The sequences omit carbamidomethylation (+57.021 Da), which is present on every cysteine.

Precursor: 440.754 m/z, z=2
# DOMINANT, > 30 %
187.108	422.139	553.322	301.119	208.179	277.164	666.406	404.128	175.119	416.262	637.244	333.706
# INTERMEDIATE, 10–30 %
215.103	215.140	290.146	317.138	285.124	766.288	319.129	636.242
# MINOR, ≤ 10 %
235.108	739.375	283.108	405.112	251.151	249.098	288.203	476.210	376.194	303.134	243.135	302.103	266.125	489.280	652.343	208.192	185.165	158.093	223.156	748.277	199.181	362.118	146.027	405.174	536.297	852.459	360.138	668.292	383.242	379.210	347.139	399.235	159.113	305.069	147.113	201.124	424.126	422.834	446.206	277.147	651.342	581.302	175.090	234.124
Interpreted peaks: y1 = 175.119, y2 = 288.203, y3 = 416.262, y4 = 553.322, y4^2 = 277.164, y5 = 666.406, y5^2 = 333.706, y6^2 = 383.242, b2 = 215.103, y1-NH3 = 158.093, y3-NH3 = 399.235, y4-NH3 = 536.297, a2 = 187.108, LH-CO internal = 223.156, LH internal = 251.151, HQ internal = 266.125, LHQ internal = 379.210
Best hit: DVLHQLR, 99%
Chemical formula: C38H65N13O11 | Calculated monoisotopic mass: 879.4926 Da | Intensity explained: 43% | Backbone bonds with an ion: 6 of 6 | Measured neutral mass: 879.493 Da | Order taken from the database: none

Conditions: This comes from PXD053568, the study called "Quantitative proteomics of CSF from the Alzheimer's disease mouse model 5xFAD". Taxonomy: Mus musculus. Experimental condition: material: cerebrospinal fluid. Digestion enzyme: trypsin. Mass spectrometer: Q Exactive HF. Fragmentation method: HCD.